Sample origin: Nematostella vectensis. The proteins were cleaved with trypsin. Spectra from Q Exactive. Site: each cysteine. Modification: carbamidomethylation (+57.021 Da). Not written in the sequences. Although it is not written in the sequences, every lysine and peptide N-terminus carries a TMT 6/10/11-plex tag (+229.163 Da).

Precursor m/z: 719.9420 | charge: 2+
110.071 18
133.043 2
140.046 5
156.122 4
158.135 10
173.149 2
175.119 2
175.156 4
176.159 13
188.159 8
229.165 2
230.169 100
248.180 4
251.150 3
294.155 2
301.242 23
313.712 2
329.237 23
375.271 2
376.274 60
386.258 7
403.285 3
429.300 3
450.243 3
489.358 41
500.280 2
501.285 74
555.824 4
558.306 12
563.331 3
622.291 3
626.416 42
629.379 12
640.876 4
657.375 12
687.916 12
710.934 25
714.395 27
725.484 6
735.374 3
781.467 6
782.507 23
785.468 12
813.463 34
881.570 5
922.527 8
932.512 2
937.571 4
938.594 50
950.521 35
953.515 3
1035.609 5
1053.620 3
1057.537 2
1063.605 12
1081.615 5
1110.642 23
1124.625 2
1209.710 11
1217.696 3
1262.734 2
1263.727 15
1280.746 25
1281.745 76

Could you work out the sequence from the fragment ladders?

Neutral precursor mass: 1437.869 Da, from m/z 719.9420 at charge 2+.

The y-ion series, read from the C-terminus, with a start of 19.018 (water plus a proton):
y1 376.274: +357.256 = K(+229.16)
y2 489.358: +113.084 = L/I
y3 626.416: +137.058 = H
y4 725.484: +99.068 = V
y5 782.507: +57.023 = G
y6 881.570: +99.063 = V
y7 938.594: +57.024 = G
y8 1053.620: +115.026 = D
y9 1110.642: +57.022 = G
Subtract the last y ion from the whole peptide (MH+): 328.23 = V with the terminal +229.16

For the b series, read from the N-terminus and start from a proton (1.007):
b1 329.237: +328.230 = V with the terminal +229.16
b2 386.258: +57.021 = G
b3 501.285: +115.027 = D
b4 558.306: +57.021 = G
b5 657.375: +99.069 = V
b6 714.395: +57.020 = G
b7 813.463: +99.068 = V
b8 950.521: +137.058 = H
b9 1063.605: +113.084 = L/I
Last b ion to MH+ minus water: 357.26 = K(+229.16)

With a calculated mass of 1437.871 Da, VGDGVGVHLK is the matched peptide. Note that the steps do not separate L from I.

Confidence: 0.99
Annotation: 110.071 is Imm-H, 230.169 is tag ion, 251.150 is int(HL), 294.155 is int(GVH), 301.242 is a1, 329.237 is b1, 376.274 is y1, 386.258 is b2, 489.358 is y2, 501.285 is b3, 555.824 is y9^2, 558.306 is b4, 626.416 is y3, 629.379 is a5, 657.375 is b5, 710.934 is precursor-H2O^2, 714.395 is b6, 725.484 is y4, 782.507 is y5, 785.468 is a7, 813.463 is b7, 881.570 is y6, 922.527 is a8, 932.512 is b8-H2O, 938.594 is y7, 950.521 is b8, 1035.609 is y8-H2O, 1053.620 is y8, 1063.605 is b9, 1110.642 is y9